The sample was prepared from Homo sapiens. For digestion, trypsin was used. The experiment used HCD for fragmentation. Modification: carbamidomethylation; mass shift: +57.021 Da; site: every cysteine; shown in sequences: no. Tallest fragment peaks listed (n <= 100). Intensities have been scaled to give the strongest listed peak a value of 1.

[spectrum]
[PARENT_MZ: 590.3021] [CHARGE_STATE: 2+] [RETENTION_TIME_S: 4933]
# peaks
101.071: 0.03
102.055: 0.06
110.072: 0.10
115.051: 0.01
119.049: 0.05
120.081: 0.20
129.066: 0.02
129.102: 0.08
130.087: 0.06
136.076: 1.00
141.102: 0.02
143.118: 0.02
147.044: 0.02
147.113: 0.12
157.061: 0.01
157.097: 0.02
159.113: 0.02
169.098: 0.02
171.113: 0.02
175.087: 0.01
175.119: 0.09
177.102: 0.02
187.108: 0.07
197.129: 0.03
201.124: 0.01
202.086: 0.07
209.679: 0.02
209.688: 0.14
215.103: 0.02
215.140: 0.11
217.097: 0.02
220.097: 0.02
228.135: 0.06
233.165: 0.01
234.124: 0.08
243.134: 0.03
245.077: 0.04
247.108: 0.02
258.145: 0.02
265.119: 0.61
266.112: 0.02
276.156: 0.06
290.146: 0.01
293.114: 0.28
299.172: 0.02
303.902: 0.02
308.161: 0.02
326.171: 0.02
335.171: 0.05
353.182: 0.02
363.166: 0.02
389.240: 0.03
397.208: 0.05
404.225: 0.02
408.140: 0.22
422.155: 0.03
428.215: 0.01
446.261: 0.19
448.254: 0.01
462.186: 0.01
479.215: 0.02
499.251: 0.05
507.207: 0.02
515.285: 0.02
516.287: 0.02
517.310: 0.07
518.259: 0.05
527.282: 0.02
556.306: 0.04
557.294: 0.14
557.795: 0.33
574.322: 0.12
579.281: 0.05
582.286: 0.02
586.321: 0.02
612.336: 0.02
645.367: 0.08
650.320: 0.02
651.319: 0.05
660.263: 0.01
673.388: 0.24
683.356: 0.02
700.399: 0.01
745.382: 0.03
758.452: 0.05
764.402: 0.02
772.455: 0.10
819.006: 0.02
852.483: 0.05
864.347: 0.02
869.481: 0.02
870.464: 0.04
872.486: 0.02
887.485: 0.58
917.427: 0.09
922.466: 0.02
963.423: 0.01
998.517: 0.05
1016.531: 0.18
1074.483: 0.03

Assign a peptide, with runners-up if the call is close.
YEDVVQGLQ(deam)K (99%)

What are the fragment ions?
{"immonium Y": 136.08, "a2": 265.12, "y8": 887.49, "b2": 293.11, "y6": 673.39, "b3": 408.14, "y4": 446.26, "y9": 1016.53, "y5-NH3": 557.29, "y1": 147.11, "y5": 574.32, "internal-LQ(deam)-CO": 215.14, "y7": 772.46, "y1-H2O": 129.10, "internal-DV-CO": 187.11, "y1-NH3": 130.09, "internal-VQ": 228.14, "y2": 276.16, "immonium E": 102.06, "y9-H2O": 998.52, "internal-ED": 245.08, "y8-NH3": 870.46, "internal-LQ(deam)": 243.13, "y3": 389.24, "immonium Q": 101.07, "a4": 479.22, "internal-DV": 215.10, "y2-H2O": 258.15, "internal-GL-CO": 143.12, "b4": 507.21, "internal-GL": 171.11, "internal-QGL": 299.17, "y8-H2O": 869.48, "internal-QGLQ(deam)": 428.22}